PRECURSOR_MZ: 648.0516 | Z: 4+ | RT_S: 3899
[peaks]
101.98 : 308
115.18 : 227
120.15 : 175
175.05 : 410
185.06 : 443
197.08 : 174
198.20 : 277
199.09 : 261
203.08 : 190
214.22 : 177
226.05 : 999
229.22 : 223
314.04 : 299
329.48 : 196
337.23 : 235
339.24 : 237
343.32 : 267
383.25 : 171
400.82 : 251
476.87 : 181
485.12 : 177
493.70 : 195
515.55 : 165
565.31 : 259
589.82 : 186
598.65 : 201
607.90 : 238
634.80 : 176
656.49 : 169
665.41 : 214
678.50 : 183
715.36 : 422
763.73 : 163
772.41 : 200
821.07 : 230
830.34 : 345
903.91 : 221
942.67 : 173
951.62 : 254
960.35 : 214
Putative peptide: DSEPQINFDDVDLDADDRRPTR
Certainty: high
PTMs: none; Explained intensity: 52%; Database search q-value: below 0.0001; Neutral mass: 2588.177 Da
Peak annotations: y5++ (343.32), y6++ (400.82), y10++ (607.90), y11++ (665.41), y12++ (715.36), y13+++ (515.55), y14++ (830.34), y15++ (903.91), y16++ (960.35), y17+++ (678.50), b2+ (203.08), b2++ (101.98), y11-H2O++ (656.49), y14-H2O++ (821.07), y16-H2O++ (951.62), b2-H2O+ (185.06), b3-H2O+ (314.04), y1+ or a2+ (175.05), y13++ or b20+++ (772.41), imm(F) (120.15)

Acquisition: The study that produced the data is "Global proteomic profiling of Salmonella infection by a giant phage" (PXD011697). Sampled organism(s): Salmonella phage SPN3US. Proteolysis: trypsin. Acquired on Orbitrap Fusion Lumos. Low-resolution MS/MS; allow 0.5 m/z on fragment masses.